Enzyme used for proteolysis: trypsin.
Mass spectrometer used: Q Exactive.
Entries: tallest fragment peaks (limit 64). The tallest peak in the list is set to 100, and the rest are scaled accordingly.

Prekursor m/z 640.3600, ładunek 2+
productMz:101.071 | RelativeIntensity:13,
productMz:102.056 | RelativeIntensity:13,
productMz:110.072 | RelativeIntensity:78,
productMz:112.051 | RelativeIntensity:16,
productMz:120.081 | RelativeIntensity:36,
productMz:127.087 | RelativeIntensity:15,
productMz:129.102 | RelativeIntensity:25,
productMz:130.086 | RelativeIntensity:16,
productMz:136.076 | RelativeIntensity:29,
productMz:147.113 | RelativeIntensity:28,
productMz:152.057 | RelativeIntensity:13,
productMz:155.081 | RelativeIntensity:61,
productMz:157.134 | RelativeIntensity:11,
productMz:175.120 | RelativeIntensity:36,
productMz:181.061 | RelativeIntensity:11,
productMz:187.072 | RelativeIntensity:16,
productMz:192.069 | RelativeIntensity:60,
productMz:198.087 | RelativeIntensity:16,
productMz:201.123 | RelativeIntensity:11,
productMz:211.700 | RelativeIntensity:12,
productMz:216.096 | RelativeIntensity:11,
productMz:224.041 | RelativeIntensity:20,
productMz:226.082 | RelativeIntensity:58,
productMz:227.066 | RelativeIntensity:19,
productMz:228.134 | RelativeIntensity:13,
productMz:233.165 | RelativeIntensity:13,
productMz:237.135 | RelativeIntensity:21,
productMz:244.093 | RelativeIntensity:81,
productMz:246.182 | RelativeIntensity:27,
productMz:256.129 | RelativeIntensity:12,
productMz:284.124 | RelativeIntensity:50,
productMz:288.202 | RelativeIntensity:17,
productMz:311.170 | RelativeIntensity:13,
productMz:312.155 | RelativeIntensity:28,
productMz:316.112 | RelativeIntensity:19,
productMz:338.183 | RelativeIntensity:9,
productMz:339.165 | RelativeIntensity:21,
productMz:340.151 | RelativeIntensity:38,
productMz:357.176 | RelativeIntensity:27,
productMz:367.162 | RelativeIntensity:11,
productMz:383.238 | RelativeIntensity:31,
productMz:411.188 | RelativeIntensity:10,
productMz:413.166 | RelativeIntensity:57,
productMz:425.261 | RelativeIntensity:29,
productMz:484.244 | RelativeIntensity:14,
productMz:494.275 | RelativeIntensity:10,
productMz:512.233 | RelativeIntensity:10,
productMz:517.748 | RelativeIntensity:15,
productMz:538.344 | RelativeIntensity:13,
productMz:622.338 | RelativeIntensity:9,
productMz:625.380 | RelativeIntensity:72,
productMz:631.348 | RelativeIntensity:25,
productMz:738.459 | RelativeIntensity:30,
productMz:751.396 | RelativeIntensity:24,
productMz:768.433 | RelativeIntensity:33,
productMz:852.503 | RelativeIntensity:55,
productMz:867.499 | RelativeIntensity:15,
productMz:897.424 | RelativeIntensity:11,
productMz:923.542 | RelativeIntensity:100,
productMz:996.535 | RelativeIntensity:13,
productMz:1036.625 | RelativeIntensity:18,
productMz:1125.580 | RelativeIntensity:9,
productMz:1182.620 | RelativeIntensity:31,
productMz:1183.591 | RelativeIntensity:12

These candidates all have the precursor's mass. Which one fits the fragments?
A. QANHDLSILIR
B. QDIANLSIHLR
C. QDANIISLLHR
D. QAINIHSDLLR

Best fit: B

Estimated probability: 0.99
Fragment annotation:
* 175.12 = y(1)+ +R
* 288.20 = y(2)+ +L
* 425.26 = y(3)+ +H
* 538.34 = y(4)+ +I
* 625.38 = y(5)+ +S
* 738.46 = y(6)+ +L
* 852.50 = y(7)+ +N
* 923.54 = y(8)+ +A
* 1036.63 = y(9)+ +I
* 244.09 = b(2)+ +QD
* 357.18 = b(3)+ +I
* 226.08 = b(2)-H2O+
* 227.07 = b(2)-NH3+
* 339.17 = b(3)-H2O+
* 340.15 = b(3)-NH3+
* 411.19 = b(4)-NH3+
* 101.07 = a(1)+
* 216.10 = a(2)+
* 631.35 = precursor-H2O++
* 201.12 = int(LS)
* 228.13 = int(NL)
* 338.18 = int(SIH)
* 110.07 = Imm-H